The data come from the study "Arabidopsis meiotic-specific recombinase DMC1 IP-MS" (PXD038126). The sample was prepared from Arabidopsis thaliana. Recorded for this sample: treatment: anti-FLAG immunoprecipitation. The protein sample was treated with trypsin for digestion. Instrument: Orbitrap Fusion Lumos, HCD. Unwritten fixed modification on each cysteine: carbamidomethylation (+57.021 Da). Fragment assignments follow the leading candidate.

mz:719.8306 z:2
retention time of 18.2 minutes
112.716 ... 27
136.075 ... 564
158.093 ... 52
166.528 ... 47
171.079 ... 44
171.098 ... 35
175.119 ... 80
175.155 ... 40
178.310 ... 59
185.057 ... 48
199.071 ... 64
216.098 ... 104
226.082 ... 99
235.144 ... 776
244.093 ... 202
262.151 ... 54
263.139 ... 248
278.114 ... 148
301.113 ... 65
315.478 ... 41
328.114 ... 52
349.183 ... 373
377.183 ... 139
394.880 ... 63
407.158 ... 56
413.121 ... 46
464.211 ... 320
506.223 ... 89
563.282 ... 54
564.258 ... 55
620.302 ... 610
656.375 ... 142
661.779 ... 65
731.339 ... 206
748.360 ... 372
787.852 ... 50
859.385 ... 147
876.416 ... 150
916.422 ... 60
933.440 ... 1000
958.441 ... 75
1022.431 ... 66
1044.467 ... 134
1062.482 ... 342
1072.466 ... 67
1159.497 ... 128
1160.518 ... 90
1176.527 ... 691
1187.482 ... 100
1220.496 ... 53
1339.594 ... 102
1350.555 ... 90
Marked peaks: {"175.12": "y1", "262.15": "y2", "349.18": "y3", "464.21": "y4", "563.28": "y5", "620.30": "y6", "748.36": "y7", "876.42": "y8", "933.44": "y9", "1062.48": "y10", "1176.53": "y11", "1339.59": "y12", "263.14": "b2", "377.18": "b3", "506.22": "b4", "158.09": "y1-NH3", "731.34": "y7-NH3", "859.39": "y8-NH3", "916.42": "y9-NH3", "1044.47": "y10-H2O", "661.78": "y12-NH3++", "1072.47": "b10-H2O", "1159.50": "b11-H2O", "235.14": "a2", "216.10": "int NE-CO", "226.08": "int NE-H2O", "244.09": "int NE", "278.11": "int YN", "301.11": "int NEG", "407.16": "int YNE", "136.08": "imm Y"}
Best hit: VYNEGQQGVDSSR
Conf.: 99%
Chemical formula: C58H91N19O24; Theoretical neutral mass: 1437.6484 Da; Precursor mass error: -1.2 ppm; Matched intensity: 85%; Bonds covered: 12 of 12; Termini: one end was not made by the enzyme; Order taken from the database: none